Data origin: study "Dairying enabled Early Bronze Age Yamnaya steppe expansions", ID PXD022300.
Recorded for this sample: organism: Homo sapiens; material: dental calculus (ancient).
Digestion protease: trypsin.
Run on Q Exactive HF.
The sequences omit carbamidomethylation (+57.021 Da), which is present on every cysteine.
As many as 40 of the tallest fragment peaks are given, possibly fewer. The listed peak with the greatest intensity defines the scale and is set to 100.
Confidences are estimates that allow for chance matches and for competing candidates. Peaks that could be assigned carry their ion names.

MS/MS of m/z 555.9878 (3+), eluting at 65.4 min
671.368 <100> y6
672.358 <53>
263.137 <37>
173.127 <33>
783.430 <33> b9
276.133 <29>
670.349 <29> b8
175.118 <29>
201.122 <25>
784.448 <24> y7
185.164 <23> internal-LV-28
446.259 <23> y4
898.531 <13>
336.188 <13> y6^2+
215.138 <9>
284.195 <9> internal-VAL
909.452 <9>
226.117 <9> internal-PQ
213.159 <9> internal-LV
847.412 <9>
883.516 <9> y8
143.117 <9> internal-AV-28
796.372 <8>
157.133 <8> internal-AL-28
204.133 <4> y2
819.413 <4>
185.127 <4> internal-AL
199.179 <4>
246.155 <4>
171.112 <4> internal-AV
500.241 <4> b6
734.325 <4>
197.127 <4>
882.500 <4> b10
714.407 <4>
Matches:
1. TGAAQAVALVLPQLEGK, probability 0.90
Calculated monoisotopic mass: 1664.9461 Da; Intensity explained: 53%; Observed mass: 1664.942 Da; Order taken from the database: T1-A6, V7-A8, P12-Q13, L14-E15, G16-K17